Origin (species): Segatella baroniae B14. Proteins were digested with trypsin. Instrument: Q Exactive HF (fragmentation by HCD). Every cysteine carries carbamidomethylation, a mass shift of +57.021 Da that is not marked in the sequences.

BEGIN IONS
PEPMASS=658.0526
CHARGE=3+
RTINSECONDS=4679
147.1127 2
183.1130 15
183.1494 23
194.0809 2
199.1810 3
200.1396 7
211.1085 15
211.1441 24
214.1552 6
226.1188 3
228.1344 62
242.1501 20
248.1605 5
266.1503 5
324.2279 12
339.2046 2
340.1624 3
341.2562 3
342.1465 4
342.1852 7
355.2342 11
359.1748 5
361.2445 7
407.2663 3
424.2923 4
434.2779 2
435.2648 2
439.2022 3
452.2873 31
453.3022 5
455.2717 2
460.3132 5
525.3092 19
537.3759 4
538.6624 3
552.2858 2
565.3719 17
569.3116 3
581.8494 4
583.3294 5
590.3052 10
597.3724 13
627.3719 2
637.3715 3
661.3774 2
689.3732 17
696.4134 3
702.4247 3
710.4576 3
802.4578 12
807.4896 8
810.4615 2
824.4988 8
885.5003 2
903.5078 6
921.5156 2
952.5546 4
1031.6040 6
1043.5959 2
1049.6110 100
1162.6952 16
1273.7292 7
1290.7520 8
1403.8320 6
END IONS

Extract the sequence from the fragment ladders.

Precursor (3+) at m/z 658.0526: neutral mass 1971.136 Da.

y series, C-terminal residue first, counted from water plus a proton (19.018):
y1 147.1127: +128.0949 = K
y2 248.1605: +101.0478 = T
y3 361.2445: +113.0840 = L/I
y4 460.3132: +99.0687 = V
y5 597.3724: +137.0592 = H
y6 710.4576: +113.0852 = L/I
y7 824.4988: +114.0412 = N
y8 952.5546: +128.0558 = Q
y9 1049.6110: +97.0564 = P
y10 1162.6952: +113.0842 = L/I
y11 1290.7520: +128.0568 = Q
y12 1403.8320: +113.0800 = L/I
Taking the last y ion from MH+ leaves 568.31 = a gap (residues unknown)

The b ladder begins at 1.007 (a proton) and is read from the N-terminus:
b2 228.1344: +227.1271 = maybe A + R, or L/I + N, or Q + V; order not shown
b3 359.1748: +131.0404 = M
b5 569.3116: +210.1368 = maybe L/I + P; order not shown
b7 810.4615: +241.1499 = maybe L/I + Q; order not shown

Putting the steps together: [227.1271 Da]M[210.1368 Da]LQLPQNLHVLTK. This is not a full sequence. L = Leu or Ile.

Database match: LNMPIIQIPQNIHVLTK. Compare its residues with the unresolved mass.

227.1271 = LN (calculated 227.127)
210.1368 = PI (calculated 210.137)
Whole peptide: calculated 1971.134 Da, measured 1971.136.

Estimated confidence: 0.99
Identified fragments:
ion	m/z
y1	147.1127
internal PI-CO	183.1494
a2	200.1396
b2-NH3	211.1085
internal PI	211.1441
internal IQ-CO	214.1552
internal PQ	226.1188
b2	228.1344
internal IQ	242.1501
y2	248.1605
internal PII	324.2279
internal QIP	339.2046
internal PQN	340.1624
b3-NH3	342.1465
internal MPI	342.1852
internal IIQ	355.2342
b3	359.1748
y3	361.2445
b4-NH3	439.2022
internal PIIQ	452.2873
internal MPII	455.2717
y4	460.3132
y9 2+	525.3092
y14 3+	538.6624
b5-NH3	552.2858
internal PIIQI	565.3719
b5	569.3116
y10 2+	581.8494
internal PQNIH	590.3052
y5	597.3724
y11-NH3 2+	637.3715
internal PQNIHV	689.3732
y12 2+	702.4247
y6	710.4576
y14 2+	807.4896
b7	810.4615
y7	824.4988
y16-NH3 2+	921.5156
y8	952.5546
y9-H2O	1031.6040
y9	1049.6110
y10	1162.6952
y11-NH3	1273.7292
y11	1290.7520
y12	1403.8320